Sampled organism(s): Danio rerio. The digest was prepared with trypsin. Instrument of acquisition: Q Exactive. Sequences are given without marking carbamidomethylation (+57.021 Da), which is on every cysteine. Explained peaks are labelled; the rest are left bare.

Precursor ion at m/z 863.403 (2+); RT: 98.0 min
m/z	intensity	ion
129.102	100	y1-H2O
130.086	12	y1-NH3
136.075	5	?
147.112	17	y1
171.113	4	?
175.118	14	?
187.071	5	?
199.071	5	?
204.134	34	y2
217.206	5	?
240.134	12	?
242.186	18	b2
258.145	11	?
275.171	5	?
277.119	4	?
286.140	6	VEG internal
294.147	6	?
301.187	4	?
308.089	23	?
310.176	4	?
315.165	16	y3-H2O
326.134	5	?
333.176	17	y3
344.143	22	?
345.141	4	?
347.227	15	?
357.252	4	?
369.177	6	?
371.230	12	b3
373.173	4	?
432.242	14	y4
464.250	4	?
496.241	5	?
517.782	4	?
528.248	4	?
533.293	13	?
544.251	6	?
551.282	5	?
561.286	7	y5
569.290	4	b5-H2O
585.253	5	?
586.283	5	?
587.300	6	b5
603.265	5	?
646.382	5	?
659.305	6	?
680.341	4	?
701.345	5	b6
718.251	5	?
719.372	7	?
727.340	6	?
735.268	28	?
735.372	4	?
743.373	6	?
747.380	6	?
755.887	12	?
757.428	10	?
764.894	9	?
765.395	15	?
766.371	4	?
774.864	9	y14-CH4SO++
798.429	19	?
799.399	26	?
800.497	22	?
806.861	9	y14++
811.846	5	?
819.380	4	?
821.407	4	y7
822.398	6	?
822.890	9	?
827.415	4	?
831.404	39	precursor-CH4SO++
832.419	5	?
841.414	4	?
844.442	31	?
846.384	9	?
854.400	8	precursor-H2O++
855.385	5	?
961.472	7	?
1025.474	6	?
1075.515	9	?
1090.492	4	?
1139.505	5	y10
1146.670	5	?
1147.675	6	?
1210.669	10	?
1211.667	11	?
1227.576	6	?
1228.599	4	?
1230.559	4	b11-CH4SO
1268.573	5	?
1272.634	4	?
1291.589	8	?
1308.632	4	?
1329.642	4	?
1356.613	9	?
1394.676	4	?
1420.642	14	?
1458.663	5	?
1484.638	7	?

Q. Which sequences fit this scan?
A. {"IKESENGM[+15.9949]M[+15.9949]LEVEGK": 0.99}

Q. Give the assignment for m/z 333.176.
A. The m/z 333.176 peak is y3, meaning the last 3 residues (EGK), charge 1+.

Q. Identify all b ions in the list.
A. b2, b3, b5 and b6.

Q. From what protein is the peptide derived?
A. Translationally-controlled tumor protein homolog (tpt1, Q9DGK4), residues 20 to 34.

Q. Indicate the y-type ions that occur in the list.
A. y1, y2, y3, y4, y5, y7, y10 and y14.